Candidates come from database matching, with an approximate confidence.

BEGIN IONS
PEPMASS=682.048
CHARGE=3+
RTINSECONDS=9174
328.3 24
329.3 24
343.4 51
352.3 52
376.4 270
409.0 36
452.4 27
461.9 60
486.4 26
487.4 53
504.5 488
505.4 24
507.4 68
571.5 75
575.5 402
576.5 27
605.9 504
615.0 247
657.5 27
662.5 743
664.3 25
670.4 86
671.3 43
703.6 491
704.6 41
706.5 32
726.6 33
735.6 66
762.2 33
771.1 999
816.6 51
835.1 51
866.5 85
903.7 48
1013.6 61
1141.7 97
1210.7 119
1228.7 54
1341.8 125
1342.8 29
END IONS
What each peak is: b11^2 771.1 | b9-H2O^2 662.5 | b8-H2O^2 605.9 | y4 703.6 | y2 504.5 | y3 575.5 | y1 376.4 | b8^2 615.0 | b9 1341.8 | b8-H2O 1210.7 | b7 1141.7 | b5 866.5 | b7^2 571.5 | b10^2 735.6 | b6 1013.6 | b8 1228.7 | y2-NH3 487.4 | y4^2 352.3 | y5 816.6 | b12^2 835.1 | y6 903.7 | y4+i 704.6 | y5^2 409.0 | b10-H2O^2 726.6 | b4 706.5 | b9+i 1342.8 | y6^2 452.4 | y3+i 576.5 | y2-H2O 486.4 | y2+i 505.4 | b1 329.3
Interpretation: [+229.1629]-VLYTC[+57.0215]FQSIQAQK[+229.1629] 99%
Modifications: a TMT 6/10/11-plex tag on the N-terminus, carbamidomethylation on C5 and a TMT 6/10/11-plex tag on K13; Intensity explained: 93%; Bond coverage: 10 of 12; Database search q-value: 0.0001; Protein's organism: Homo sapiens

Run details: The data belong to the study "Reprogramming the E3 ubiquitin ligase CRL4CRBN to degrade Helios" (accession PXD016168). The sample is from Homo sapiens. Sample conditions: run type: fraction series; strain: Jurkat; material: cells; health: T-cell acute lymphoblastic leukemia cell line; time: 4 hours; tmt channels: vehicle (DMSO) x3, ALV1 1 µM, ALV2 1 µM; fraction: 14. Digestion of the proteins employed trypsin. Peptides were fragmented with CID and the spectra were recorded on Orbitrap Fusion Lumos. Expect fragment mass errors of up to 0.5 m/z.